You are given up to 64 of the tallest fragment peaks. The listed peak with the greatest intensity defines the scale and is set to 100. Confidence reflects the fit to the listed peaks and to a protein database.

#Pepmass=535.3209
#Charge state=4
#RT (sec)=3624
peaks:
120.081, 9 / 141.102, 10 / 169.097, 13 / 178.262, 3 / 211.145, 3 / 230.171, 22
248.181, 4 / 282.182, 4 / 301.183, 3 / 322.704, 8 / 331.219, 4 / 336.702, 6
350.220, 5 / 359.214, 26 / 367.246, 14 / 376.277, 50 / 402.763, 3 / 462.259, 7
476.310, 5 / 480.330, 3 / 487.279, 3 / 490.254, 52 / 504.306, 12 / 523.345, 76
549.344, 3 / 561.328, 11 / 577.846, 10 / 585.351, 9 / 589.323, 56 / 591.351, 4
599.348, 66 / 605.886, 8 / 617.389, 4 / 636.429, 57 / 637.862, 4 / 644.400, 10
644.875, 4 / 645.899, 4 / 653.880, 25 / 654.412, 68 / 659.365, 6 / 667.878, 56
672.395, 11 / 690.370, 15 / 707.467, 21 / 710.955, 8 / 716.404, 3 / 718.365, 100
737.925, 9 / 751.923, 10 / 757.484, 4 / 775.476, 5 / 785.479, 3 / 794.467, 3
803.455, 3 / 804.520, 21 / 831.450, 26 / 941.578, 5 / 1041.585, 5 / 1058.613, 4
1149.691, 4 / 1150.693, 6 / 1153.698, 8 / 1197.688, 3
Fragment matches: y1 376.277, y2 523.345, y3 636.429, y4 707.467, y5 804.520, y5^2 402.763, y6 941.578, y7^2 549.344, y8^2 605.886, y9^2 654.412, y10^2 710.955, y11^2 775.476, b1 359.214, b2 490.254, b3 589.323, b4 718.365, b5 831.450, b7 1041.585, b8 1197.688, b8^2 599.348, b9^2 667.878, b10^2 716.404, b11^2 751.923, y9-NH3^2 645.899, b9-NH3^2 659.365, a1 331.219, a2 462.259, a3 561.328, a4 690.370, a5 803.455, int(PA-CO) 141.102, int(PA) 169.097, int(LP) 211.145, int(PAL) 282.182, int(PLR) 367.246, int(LPLR) 480.330, int(PLRH) 504.306, int(PLRHPA) 672.395, imm. F 120.081, cleaved tag 230.171
Putative peptide: [TMT6plex]-EMVELPLRHPALFK[TMT6plex] [secure, 99%]
Calculated monoisotopic mass: 2137.2487 Da
Mass error: +2.7 ppm
Matched intensity: 86%
Precursor neutral mass: 2137.254 Da
Stretches of unproven order: none

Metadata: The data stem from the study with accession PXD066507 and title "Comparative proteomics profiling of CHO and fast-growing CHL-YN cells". Species sampled: Cricetulus griseus. Sample conditions: tmt channels: CHO-K1-IgG cells, CHL-YN-IgG cells, lung tissue (triplicates); fraction: 24. enzyme=trypsin. The instrument was Orbitrap Fusion Lumos, and the fragmentation method was HCD.